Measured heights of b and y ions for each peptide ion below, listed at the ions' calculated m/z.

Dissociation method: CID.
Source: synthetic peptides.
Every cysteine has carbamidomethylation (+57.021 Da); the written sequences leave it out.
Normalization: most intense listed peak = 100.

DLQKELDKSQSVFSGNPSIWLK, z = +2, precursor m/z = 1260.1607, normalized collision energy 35
357.177: 1 [b3]
446.276: 25 [y3]
485.272: 7 [b4]
559.360: 8 [y4]
614.314: 26 [b5]
624.343: 1 [y11++]
646.392: 5 [y5]
667.859: 2 [y12++]
686.359: 4 [b12++]
727.398: 26 [b6]
731.888: 2 [y13++]
743.445: 65 [y6]
759.894: 1 [b13++]
831.920: 1 [b15++]
839.452: 2 [y15++]
842.425: 88 [b7]
857.488: 8 [y7]
888.942: 7 [b16++]
896.965: 2 [y16++]
914.509: 30 [y8]
937.468: 2 [b17++]
953.507: 6 [y17++]
970.520: 32 [b8]
980.984: 2 [b18++]
1001.541: 49 [y9]
1018.028: 3 [y18++]
1037.526: 10 [b19++]
1057.552: 14 [b9]
1082.076: 33 [y19++]
1130.566: 24 [b20++]
1146.105: 10 [y20++]
1148.610: 82 [y10]
1185.611: 32 [b10]
1187.108: 36 [b21++]
1202.647: 94 [y21++]
1247.678: 11 [y11]
1272.643: 8 [b11]
1334.710: 41 [y12]
1371.711: 49 [b12]
1462.769: 17 [y13]
1518.780: 35 [b13]
1549.801: 68 [y14]
1605.812: 13 [b14]
1662.833: 12 [b15]
1677.896: 100 [y15]
1776.876: 48 [b16]
1792.923: 21 [y16]
1873.929: 2 [b17]
1906.007: 14 [y17]
1960.961: 4 [b18]

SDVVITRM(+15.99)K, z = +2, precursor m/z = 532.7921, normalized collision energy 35
203.066: 3 [b2]
276.152: 2 [y4++]
294.148: 4 [y2]
302.135: 29 [b3]
332.694: 4 [y5++]
382.228: 15 [y6++]
386.222: 3 [b7++]
401.203: 17 [b4]
431.763: 100 [y7++]
450.249: 8 [y3]
459.739: 2 [b8++]
489.276: 27 [y8++]
514.287: 19 [b5]
551.297: 25 [y4]
615.335: 2 [b6]
664.381: 44 [y5]
763.449: 20 [y6]
771.436: 7 [b7]
862.518: 2 [y7]
918.471: 4 [b8]

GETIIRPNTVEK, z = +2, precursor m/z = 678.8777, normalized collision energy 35
276.155: 11 [y2]
288.119: 6 [b3]
375.224: 4 [y3]
384.224: 2 [b7++]
401.203: 5 [b4]
476.271: 4 [y4]
478.780: 4 [y8++]
491.769: 4 [b9++]
514.287: 2 [b5]
535.322: 11 [y9++]
541.304: 9 [b10++]
585.846: 100 [y10++]
590.314: 2 [y5]
605.825: 6 [b11++]
650.367: 2 [y11++]
670.388: 47 [b6]
687.367: 18 [y6]
767.441: 2 [b7]
843.468: 24 [y7]
881.484: 8 [b8]
956.552: 29 [y8]
982.532: 17 [b9]
1069.636: 6 [y9]
1081.600: 64 [b10]
1170.684: 5 [y10]
1210.643: 56 [b11]

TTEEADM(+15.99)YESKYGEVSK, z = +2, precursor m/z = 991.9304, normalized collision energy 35
332.145: 3 [b3]
333.213: 20 [y3]
449.237: 2 [y8++]
461.188: 5 [b4]
462.256: 10 [y4]
513.759: 7 [y9++]
519.277: 39 [y5]
532.225: 5 [b5]
595.290: 3 [y10++]
647.252: 21 [b6]
651.264: 3 [b11++]
668.808: 15 [y11++]
682.341: 60 [y6]
726.322: 8 [y12++]
761.840: 36 [y13++]
794.287: 32 [b7]
810.436: 28 [y7]
825.827: 10 [b14++]
826.361: 42 [y14++]
875.362: 9 [b15++]
890.883: 49 [y15++]
897.468: 100 [y8]
918.878: 4 [b16++]
941.407: 17 [y16++]
957.351: 20 [b8]
1026.510: 47 [y9]
1086.393: 21 [b9]
1173.425: 11 [b10]
1189.573: 54 [y10]
1301.520: 11 [b11]
1336.609: 71 [y11]
1451.636: 30 [y12]
1464.583: 28 [b12]
1521.605: 8 [b13]
1522.673: 22 [y13]
1650.648: 28 [b14]
1651.716: 23 [y14]
1749.716: 27 [b15]
1780.758: 2 [y15]
1836.748: 8 [b16]

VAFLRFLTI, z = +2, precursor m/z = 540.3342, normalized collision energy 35
171.113: 4 [b2]
233.150: 52 [y2]
318.181: 7 [b3]
346.234: 1 [y3]
381.747: 2 [y6++]
424.263: 4 [b7++]
431.265: 5 [b4]
455.281: 42 [y7++]
474.787: 53 [b8++]
493.302: 10 [y4]
587.366: 14 [b5]
649.403: 15 [y5]
734.435: 6 [b6]
762.487: 10 [y6]
847.519: 100 [b7]
909.556: 29 [y7]
948.567: 23 [b8]
980.593: 2 [y8]

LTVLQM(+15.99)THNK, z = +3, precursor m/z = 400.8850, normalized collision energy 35
215.139: 13 [b2]
261.156: 1 [y2]
387.682: 3 [y6++]
444.224: 16 [y7++]
493.758: 100 [y8++]
544.282: 32 [y9++]

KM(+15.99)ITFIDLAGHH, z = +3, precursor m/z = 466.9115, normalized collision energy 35
156.077: 18 [y1]
195.114: 4 [b3++]
211.101: 3 [y4++]
245.638: 1 [b4++]
267.643: 24 [y5++]
276.138: 1 [b2]
293.136: 2 [y2]
319.173: 1 [b5++]
325.156: 22 [y6++]
350.157: 52 [y3]
375.715: 8 [b6++]
381.698: 8 [y7++]
389.222: 5 [b3]
421.194: 100 [y4]
433.228: 24 [b7++]
455.233: 15 [y8++]
490.269: 32 [b4]
505.756: 2 [y9++]
525.289: 10 [b9++]
534.278: 35 [y5]
562.298: 4 [y10++]
622.329: 29 [b11++]
635.816: 19 [y11++]
637.338: 75 [b5]
649.305: 67 [y6]
750.422: 19 [b6]
762.389: 2 [y7]
865.449: 54 [b7]
978.533: 4 [b8]
1010.505: 1 [y9]

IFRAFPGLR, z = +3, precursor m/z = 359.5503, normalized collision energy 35
221.642: 100 [y4++]
244.653: 1 [b4++]
261.160: 4 [b2]
288.203: 4 [y2]
295.176: 4 [y5++]
318.187: 60 [b5++]
345.224: 30 [y3]
366.713: 5 [b6++]
395.224: 3 [b7++]
408.746: 22 [y7++]
417.261: 6 [b3]
442.277: 99 [y4]
482.280: 48 [y8++]
488.298: 3 [b4]
635.366: 35 [b5]

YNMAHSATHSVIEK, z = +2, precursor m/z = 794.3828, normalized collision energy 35
276.155: 8 [y2]
278.114: 17 [b2]
389.239: 18 [y3]
409.154: 14 [b3]
480.191: 8 [b4]
486.261: 1 [y9++]
488.308: 6 [y4]
507.217: 4 [b9++]
550.733: 13 [b10++]
554.791: 22 [y10++]
575.340: 22 [y5]
590.309: 17 [y11++]
600.267: 23 [b11++]
617.250: 36 [b5]
655.830: 39 [y12++]
656.809: 33 [b12++]
704.282: 25 [b6]
712.399: 52 [y6]
721.330: 93 [b13++]
775.319: 16 [b7]
813.446: 24 [y7]
876.367: 12 [b8]
884.484: 36 [y8]
971.516: 100 [y9]
1013.426: 17 [b9]
1100.458: 12 [b10]
1108.575: 86 [y10]
1179.612: 24 [y11]
1199.526: 29 [b11]
1310.652: 7 [y12]
1312.610: 46 [b12]
1441.653: 13 [b13]

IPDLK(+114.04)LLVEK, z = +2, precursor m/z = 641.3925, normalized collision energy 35
211.144: 1 [b2]
276.155: 7 [y2]
326.171: 4 [b3]
375.224: 9 [y3]
397.742: 1 [b6++]
422.269: 1 [y6++]
439.255: 2 [b4]
478.811: 2 [y7++]
488.308: 7 [y4]
503.818: 2 [b8++]
536.324: 7 [y8++]
568.340: 4 [b9++]
584.850: 100 [y9++]
601.392: 12 [y5]
681.393: 7 [b5]
794.477: 7 [b6]
843.530: 8 [y6]
907.561: 8 [b7]
956.614: 5 [y7]
1006.630: 13 [b8]
1071.641: 10 [y8]
1135.672: 7 [b9]
1168.694: 4 [y9]

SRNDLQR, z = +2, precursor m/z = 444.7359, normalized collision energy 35
175.119: 24 [y1]
244.140: 6 [b2]
293.651: 2 [b5++]
303.178: 6 [y2]
357.680: 3 [b6++]
358.183: 7 [b3]
401.220: 10 [y6++]
416.262: 100 [y3]
473.210: 97 [b4]
531.289: 13 [y4]
586.294: 22 [b5]
645.331: 29 [y5]
714.353: 41 [b6]